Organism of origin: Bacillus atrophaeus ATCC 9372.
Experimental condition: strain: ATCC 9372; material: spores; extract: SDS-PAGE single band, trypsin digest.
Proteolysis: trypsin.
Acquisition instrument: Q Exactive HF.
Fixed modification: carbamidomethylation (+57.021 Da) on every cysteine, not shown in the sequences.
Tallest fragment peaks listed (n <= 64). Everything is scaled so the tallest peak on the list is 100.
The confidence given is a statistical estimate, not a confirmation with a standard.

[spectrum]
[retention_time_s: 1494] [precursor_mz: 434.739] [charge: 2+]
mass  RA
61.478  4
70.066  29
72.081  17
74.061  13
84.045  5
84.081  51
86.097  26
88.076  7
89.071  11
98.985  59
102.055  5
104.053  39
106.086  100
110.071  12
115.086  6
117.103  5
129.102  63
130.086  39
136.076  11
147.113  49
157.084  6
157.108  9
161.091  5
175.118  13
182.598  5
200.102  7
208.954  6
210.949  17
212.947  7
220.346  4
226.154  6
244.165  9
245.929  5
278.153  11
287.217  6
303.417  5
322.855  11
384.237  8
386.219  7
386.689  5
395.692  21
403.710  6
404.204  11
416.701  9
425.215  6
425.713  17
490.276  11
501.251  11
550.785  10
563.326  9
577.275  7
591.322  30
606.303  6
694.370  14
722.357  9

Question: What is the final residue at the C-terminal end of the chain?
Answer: That is lysine (K).

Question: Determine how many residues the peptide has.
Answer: 7 residues long.

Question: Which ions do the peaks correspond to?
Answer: Imm-T 74.061, Imm-K-NH3 84.081, Imm-L/I 86.097, Imm-M 104.053, y1-H2O 129.102, y1-NH3 130.086, Imm-Y 136.076, y1 147.113, y2 278.153, b4 490.276, a5 563.326, b5 591.322, a6 694.370, b6 722.357

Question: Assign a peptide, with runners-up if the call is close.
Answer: RLGYTMK (0.90)

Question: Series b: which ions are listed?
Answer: b4, b5 and b6.

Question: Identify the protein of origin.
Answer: Homoserine dehydrogenase (BATR1942_13955, A0ABM5M0Z4), residues 241 to 247.